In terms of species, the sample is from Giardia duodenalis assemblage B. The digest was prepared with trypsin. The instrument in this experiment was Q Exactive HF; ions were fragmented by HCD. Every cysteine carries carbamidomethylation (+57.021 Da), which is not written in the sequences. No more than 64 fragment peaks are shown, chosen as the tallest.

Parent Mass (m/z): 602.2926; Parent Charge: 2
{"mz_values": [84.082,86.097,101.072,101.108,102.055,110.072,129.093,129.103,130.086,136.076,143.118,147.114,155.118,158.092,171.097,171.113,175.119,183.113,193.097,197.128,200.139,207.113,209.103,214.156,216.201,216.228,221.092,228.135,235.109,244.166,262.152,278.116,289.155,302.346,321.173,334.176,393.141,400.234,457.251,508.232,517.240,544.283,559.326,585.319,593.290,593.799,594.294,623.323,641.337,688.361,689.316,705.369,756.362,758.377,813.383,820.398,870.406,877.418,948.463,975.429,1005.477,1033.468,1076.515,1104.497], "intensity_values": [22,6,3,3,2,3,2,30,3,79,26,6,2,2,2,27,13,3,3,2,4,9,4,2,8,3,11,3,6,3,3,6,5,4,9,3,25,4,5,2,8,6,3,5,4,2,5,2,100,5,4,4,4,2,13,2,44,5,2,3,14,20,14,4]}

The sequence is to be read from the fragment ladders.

Charge 2+ and m/z 602.2926 put the neutral mass of the precursor at 1202.571 Da.

Here is the y series, read from the C-terminus and starting from water plus a proton (19.018):
y1 175.119: +156.101 = R
y3 400.234: +225.115 = a gap that could be P + Q
y4 457.251: +57.017 = G
y5 544.283: +87.032 = S
y6 641.337: +97.054 = P
y7 756.362: +115.025 = D
y8 813.383: +57.021 = G
y9 870.406: +57.023 = G
y10 1033.468: +163.062 = Y
y11 1104.497: +71.029 = A
Delta mass, final y ion to intact peptide (MH+): 99.08 = V

In the b series, reading runs from the N-terminus and begins at a proton (1.007):
b2 171.113: +170.106 = a gap that could be A + V, or G + L/I
b3 334.176: +163.063 = Y

These steps get as far as VAYGGDPSG[225.115 Da]R, leaving the gaps open.

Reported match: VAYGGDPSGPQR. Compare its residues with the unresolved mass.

Gap 225.115 -> PQ (225.111)
Total: 1202.568 Da calculated, 1202.571 Da from the precursor.

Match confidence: almost certain
Fragment assignments:
y1	175.119
y3	400.234
y4	457.251
y5	544.283
y6	641.337
y6^2	321.173
y7	756.362
y8	813.383
y9	870.406
y10	1033.468
y10^2	517.240
y11	1104.497
b2	171.113
b3	334.176
y1-NH3	158.092
y6-H2O	623.323
y10-H2O^2	508.232
a2	143.118
prec-H2O^2	593.290
int YG-CO	193.097
int AY-CO	207.113
int YG	221.092
int AY	235.109
int YGG	278.116
int YGGD	393.141
Imm-Q	101.072
Imm-Y	136.076
Likely also present: KAGAGDMNVVSR (2+), giving b2 200.139, y2 262.152, y6 705.369, y7 820.398, y8 877.418, y9 948.463, y10 1005.477, y11 1076.515